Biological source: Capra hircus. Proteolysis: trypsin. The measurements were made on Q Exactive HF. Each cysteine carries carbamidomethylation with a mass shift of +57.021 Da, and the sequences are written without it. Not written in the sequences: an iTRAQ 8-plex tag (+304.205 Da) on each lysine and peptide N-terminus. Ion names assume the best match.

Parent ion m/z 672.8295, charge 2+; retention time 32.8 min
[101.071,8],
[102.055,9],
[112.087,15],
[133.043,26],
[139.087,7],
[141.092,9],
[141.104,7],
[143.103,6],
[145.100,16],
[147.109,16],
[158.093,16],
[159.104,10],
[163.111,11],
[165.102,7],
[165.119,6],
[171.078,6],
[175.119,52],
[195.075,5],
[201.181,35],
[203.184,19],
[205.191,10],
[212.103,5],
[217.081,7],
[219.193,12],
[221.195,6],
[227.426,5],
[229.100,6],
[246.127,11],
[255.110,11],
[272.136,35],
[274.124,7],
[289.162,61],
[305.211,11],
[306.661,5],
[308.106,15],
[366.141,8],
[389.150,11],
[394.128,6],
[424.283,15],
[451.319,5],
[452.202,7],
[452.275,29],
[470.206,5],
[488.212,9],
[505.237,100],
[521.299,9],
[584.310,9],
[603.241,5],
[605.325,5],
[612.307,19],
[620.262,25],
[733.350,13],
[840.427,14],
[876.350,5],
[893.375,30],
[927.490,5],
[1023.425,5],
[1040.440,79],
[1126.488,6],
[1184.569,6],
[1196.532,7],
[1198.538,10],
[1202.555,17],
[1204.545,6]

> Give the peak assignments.
175.119 = y1 +R; 289.162 = y2 +N; 505.237 = y4 +SE; 620.262 = y5 +D; 733.350 = y6 +I; 893.375 = y7 +C; 452.275 = b1 +F; 612.307 = b2 +C; 840.427 = b4 +ID; 158.093 = y1-NH3; 272.136 = y2-NH3; 488.212 = y4-NH3; 603.241 = y5-NH3; 876.350 = y7-NH3; 424.283 = a1; 584.310 = a2; 217.081 = internal-SE; 246.127 = internal-CI-CO; 274.124 = internal-CI; 389.150 = internal-CID; 102.055 = E immonium; 112.087 = R-NH3 immonium; 133.043 = C(cam) immonium; 305.211 = intact tag

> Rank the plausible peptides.
FCIDSENR - 99%

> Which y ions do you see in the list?
y1, y2, y4, y5, y6 and y7.